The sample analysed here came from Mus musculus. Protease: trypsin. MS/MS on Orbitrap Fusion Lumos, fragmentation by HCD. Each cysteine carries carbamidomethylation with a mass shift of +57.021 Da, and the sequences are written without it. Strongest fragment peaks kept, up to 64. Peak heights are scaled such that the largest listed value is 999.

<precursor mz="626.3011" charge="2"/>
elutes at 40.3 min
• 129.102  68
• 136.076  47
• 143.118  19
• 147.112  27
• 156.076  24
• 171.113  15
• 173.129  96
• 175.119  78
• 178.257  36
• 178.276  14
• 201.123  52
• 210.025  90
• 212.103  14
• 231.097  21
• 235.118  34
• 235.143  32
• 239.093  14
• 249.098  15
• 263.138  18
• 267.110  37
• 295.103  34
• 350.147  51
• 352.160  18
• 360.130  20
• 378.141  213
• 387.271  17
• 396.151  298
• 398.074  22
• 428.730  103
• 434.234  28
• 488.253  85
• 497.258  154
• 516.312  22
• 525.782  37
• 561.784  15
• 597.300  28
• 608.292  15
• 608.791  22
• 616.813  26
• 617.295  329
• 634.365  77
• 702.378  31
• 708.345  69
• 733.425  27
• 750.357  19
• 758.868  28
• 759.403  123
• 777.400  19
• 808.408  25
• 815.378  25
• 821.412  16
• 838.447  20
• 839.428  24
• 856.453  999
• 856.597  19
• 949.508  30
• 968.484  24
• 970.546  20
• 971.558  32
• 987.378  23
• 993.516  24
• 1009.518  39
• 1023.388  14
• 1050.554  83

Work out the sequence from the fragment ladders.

At charge 2+, a precursor m/z of 626.3011 gives a neutral mass of 1250.588 Da.

y-ion series, C-terminus onward, starting at 19.018 (water plus a proton):
y1 175.119: +156.101 = R
y3 387.271: +212.152 = possibly L/I + V (order not shown)
y4 516.312: +129.041 = E
y? 702.378: +186.066 = possibly W, or A + D, or E + G (order not shown)
y? 759.403: +57.025 = G
y? 856.453: +97.050 = P
y? 993.516: +137.063 = H
What remains between the final y ion and the whole peptide (MH+)? 258.08 = a gap consistent with E + E

These steps get as far as (258.08 Da)HPG(186.066 Da)E(212.152 Da)R, leaving the gaps open.

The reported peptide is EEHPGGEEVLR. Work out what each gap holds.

258.08 Da is EE, whose residues add up to 258.085.
186.066 Da is GE, whose residues add up to 186.064.
212.152 Da is VL, whose residues add up to 212.152.
Whole peptide: calculated 1250.589 Da, measured 1250.588.

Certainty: almost certain, 99%
Labelled peaks:
175.119 y1
387.271 y3
516.312 y4
702.378 y6
759.403 y7
856.453 y8
428.730 y8^2
993.516 y9
497.258 y9^2
561.784 y10^2
396.151 b3
838.447 y8-H2O
839.428 y8-NH3
488.253 y9-H2O^2
378.141 b3-H2O
231.097 a2
617.295 parent-H2O^2
212.103 internal PGG
235.118 internal HP
249.098 internal EH-H2O
267.110 internal EH